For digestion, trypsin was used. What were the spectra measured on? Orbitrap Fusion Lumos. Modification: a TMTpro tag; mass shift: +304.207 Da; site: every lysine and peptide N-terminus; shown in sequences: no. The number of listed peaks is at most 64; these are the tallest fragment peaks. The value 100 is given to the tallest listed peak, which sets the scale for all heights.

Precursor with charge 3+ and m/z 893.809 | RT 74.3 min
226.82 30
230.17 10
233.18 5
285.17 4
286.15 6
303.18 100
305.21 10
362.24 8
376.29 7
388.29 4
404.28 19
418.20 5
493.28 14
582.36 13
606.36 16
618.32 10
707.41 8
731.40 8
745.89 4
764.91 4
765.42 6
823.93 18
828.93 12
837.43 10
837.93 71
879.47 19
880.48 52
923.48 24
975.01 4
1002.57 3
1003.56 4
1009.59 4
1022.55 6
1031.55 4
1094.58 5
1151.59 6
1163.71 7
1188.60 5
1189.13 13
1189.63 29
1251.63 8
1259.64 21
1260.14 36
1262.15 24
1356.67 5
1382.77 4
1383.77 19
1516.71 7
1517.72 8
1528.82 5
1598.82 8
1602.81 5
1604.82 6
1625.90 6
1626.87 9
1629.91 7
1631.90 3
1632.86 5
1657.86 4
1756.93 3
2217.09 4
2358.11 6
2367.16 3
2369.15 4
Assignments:
285.17,y2-H2O
286.15,y2-NH3
303.18,y2
305.21,cleaved tag
362.24,b1
418.20,y3
493.28,b2
582.36,y7^2
606.36,b3
618.32,y5
707.41,b4
731.40,y6
764.91,y10^2
765.42,y10^2+i
923.48,b6
975.01,b12^2
1022.55,b7
1031.55,b13^2
1151.59,b8
1163.71,y7
1189.13,b16^2
1189.63,b16^2+i
1516.71,b11
1517.72,b11+i
1528.82,y10
1657.86,y11
1756.93,y12
Matches:
  GMLTTDVESYDKLSLDQR, 0.99
Chemical formula: C103[13C]14H193N25[15N]4O39S
Cleavages seen: 12 of 17
Stretches of unproven order: T5-D6, S9-D11, S14-L15, Q17-R18